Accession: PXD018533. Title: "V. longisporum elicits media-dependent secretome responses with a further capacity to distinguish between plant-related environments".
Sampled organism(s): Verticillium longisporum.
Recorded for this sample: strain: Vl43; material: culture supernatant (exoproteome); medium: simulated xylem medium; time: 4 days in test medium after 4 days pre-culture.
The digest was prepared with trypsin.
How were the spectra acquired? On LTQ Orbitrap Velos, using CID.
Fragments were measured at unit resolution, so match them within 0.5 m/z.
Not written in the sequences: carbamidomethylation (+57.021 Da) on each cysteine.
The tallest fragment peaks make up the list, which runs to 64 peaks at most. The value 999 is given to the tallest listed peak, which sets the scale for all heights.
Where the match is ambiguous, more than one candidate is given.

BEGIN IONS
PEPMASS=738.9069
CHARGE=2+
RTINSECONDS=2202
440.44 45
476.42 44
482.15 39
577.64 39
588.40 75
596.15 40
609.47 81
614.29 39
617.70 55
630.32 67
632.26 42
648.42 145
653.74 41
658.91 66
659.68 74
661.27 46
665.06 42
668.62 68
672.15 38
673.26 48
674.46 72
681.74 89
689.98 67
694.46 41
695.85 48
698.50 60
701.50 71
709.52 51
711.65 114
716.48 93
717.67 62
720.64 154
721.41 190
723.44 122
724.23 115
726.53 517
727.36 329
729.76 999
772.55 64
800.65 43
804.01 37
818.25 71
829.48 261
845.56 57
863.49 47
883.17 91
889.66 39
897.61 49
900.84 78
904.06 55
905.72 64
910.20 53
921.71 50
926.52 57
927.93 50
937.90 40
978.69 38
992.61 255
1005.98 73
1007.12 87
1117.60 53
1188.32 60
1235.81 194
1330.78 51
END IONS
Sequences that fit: {"IQTAAYGIAEVAAAK": "confident"}
Mods: none
Molecular formula: C66H109N17O21
Calculated monoisotopic mass: 1475.7984 Da
Explained intensity: 35%
Backbone bonds with an ion: 6 of 14
Measured neutral mass: 1475.799 Da
Specificity: one end was not made by the enzyme
Residues whose order the peaks leave open: I1-Q2, T3-A5, I8-A9, E10-A14
Peak labels:
729.76	prec-H2O++
829.48	y9
992.61	y10
1235.81	y13
648.42	b6
609.47	y13-H2O++
588.40	y6
630.32	b6-H2O
772.55	y8
1330.78	b14
889.66	b9